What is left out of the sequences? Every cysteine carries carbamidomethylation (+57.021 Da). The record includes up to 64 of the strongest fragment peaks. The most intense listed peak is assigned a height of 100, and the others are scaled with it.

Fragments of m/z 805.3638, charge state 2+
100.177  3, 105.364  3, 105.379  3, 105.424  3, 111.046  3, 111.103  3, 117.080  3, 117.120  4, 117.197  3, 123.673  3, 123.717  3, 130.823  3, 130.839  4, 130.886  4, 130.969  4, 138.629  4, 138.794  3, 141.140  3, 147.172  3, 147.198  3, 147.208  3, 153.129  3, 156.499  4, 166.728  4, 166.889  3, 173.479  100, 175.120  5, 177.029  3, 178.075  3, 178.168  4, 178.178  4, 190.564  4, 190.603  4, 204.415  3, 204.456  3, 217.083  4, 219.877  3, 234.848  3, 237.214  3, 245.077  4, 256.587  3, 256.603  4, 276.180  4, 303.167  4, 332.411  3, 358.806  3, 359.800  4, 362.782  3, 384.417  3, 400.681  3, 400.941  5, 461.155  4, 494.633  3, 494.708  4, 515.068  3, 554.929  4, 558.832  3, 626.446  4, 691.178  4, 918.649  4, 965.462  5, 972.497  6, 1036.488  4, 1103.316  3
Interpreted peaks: y1 at 175.120; b2 at 217.083; b4 at 461.155; y7 at 965.462; y8-CH4SO at 972.497; y8 at 1036.488
Putative peptide: SEDEIATM(ox)WQLDR (90%)
PTMs: oxidation on M8
Error: +2.5 ppm
Intensity explained: 9%
Bonds covered: 5 of 12
Organism: Nitratidesulfovibrio vulgaris

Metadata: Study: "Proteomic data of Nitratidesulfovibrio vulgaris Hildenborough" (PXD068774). The biological material was derived from Nitratidesulfovibrio vulgaris str. Hildenborough. Recorded for this sample: strain: Hildenborough DSM 644; material: whole cell pellet; treatment: no sulfamethoxazole; dose: 0 µM; medium: hydrogen, acetate, sulfate; time: day 31, late stationary phase; extract: tryptic digest of crude extract. Proteins were digested with trypsin. Instrument and fragmentation method: Orbitrap Fusion, HCD.